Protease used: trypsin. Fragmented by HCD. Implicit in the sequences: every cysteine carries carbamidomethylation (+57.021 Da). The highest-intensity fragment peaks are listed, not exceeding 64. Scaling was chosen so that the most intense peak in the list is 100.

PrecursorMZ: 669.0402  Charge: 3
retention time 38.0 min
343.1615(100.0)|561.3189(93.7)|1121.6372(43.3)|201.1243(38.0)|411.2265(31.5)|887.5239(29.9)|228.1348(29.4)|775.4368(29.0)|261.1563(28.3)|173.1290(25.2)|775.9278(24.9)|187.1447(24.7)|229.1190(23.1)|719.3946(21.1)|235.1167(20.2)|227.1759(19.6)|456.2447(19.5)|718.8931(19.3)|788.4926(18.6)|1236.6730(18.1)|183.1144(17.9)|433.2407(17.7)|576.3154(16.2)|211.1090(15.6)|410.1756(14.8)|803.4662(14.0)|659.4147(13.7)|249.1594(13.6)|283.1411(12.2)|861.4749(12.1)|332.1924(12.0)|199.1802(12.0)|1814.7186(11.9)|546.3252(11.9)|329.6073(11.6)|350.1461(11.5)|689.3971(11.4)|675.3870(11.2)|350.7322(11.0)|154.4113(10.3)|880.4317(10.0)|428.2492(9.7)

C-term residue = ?
K, that is, lysine.

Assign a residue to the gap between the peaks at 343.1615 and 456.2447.
gap=113.0832; residue=leucine or isoleucine (L/I); residue mass=113.0841

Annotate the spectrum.
261.1563 (y2+); 332.1924 (y3+); 433.2407 (y4+); 546.3252 (y5+); 659.4147 (y6+); 887.5239 (y8+); 1121.6372 (y10+); 561.3189 (y10++); 1236.6730 (y11+); 675.3870 (y12++); 718.8931 (y13++); 775.4368 (y14++); 228.1348 (b2+); 343.1615 (b3+); 456.2447 (b4+); 211.1090 (b2-NH3+); 428.2492 (a4+); 173.1290 (int. LS-CO); 183.1144 (int. LS-H2O); 199.1802 (int. IL-CO); 201.1243 (int. LS); 227.1759 (int. IL); 229.1190 (int. DI); 350.1461 (int. DPH); 576.3154 (int. PHDII); 689.3971 (int. PHDIII); 719.3946 (y13++ isotope)

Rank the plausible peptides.
LNDILSLDPHDIIITANK (firm, 99%)

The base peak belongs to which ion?
At m/z 343.1615 the ion is b3+, which denotes the first 3 residues (LND), charge 1+.